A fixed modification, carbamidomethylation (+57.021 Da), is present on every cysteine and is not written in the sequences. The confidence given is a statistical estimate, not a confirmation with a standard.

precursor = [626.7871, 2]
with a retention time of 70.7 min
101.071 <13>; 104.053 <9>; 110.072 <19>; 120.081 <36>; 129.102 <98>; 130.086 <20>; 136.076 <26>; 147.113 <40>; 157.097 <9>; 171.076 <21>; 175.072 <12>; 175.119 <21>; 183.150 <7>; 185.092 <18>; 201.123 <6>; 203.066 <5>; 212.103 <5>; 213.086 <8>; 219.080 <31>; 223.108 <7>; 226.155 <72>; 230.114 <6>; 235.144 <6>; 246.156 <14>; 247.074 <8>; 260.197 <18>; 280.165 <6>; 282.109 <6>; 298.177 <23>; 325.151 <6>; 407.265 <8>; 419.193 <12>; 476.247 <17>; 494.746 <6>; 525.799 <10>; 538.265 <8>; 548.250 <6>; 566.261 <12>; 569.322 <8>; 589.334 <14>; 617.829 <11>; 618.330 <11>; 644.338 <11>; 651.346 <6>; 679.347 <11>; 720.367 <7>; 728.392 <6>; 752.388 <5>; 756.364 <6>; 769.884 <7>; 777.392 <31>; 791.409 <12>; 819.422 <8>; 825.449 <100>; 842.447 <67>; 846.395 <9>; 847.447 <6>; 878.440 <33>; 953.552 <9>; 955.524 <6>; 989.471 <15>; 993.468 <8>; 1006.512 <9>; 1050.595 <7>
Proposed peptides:
1) DMQTGMITEAR (almost certain, 99%)
Modified residues: none
Chemical formula: C49H85N15O19S2
Calculated monoisotopic mass: 1251.5588 Da
Matched intensity: 21%
Protein: AAA+ ATPase domain-containing protein (DPMN_000577, A0A9D4MFM2)
Termini: one end was not made by the enzyme
Fragment matches: 878.44: y8; 777.39: y7; 219.08: a2; 175.12: y1; 476.25: y4; 989.47: y9-NH3; 246.16: y2; 589.33: y5; 101.07: Q immonium; 104.05: M immonium; 1006.51: y9; 247.07: b2; 720.37: y6; 494.75: y9-H2O++

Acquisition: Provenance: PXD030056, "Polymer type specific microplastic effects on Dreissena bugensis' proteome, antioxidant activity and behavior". The biological source of the sample is Dreissena rostriformis bugensis. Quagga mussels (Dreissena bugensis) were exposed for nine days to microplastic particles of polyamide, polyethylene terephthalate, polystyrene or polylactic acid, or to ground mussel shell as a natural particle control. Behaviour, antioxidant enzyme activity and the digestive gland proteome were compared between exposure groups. The sample: material: digestive gland. Enzyme: trypsin. Data were collected on Q Exactive HF-X.